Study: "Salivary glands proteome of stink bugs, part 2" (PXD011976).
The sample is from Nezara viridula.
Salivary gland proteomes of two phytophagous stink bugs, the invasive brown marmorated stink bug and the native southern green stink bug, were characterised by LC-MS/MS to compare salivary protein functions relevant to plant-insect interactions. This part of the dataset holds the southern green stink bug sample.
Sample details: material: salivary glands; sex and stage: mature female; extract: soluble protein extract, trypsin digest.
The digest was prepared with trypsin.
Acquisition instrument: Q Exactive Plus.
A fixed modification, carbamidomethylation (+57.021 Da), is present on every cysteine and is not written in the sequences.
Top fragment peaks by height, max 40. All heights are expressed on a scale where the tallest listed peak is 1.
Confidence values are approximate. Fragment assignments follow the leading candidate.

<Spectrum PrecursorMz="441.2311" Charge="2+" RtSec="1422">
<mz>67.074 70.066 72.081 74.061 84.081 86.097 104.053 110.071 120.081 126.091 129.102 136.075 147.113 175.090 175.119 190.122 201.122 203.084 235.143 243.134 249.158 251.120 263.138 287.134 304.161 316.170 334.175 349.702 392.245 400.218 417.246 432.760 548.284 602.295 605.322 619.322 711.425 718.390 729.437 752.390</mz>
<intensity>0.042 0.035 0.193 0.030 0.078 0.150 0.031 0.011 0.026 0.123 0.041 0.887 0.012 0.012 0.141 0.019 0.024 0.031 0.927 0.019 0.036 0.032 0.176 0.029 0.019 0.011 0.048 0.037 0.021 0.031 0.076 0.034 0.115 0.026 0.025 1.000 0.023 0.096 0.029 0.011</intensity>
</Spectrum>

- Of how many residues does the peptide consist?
  Peptide length = 7 residues.

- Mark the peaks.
  y1 (175.12) | y2 (304.16) | y3 (417.25) | y4 (548.28) | y5 (619.32) | y6 (718.39) | b2 (263.14) | b3 (334.18) | y2-NH3 (287.13) | y3-NH3 (400.22) | y5-NH3 (602.30) | a2 (235.14) | internal AM-CO (175.09) | internal AM (203.08) | internal LE (243.13) | internal AML (316.17) | imm(V) (72.08) | imm(L/I) (86.10) | imm(M) (104.05) | imm(Y) (136.08)

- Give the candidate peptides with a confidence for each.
  1. YVAMLER: 99%

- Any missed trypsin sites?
  No missed sites.

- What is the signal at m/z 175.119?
  m/z 175.119: y1, the last residue (R), charge 1+.

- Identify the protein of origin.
  Large ribosomal subunit protein uL4 C-terminal domain-containing protein (NEZAVI_LOCUS934, A0A9P0E3P1), residues 371 to 377.

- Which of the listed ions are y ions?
  y1, y2, y3, y4, y5 and y6.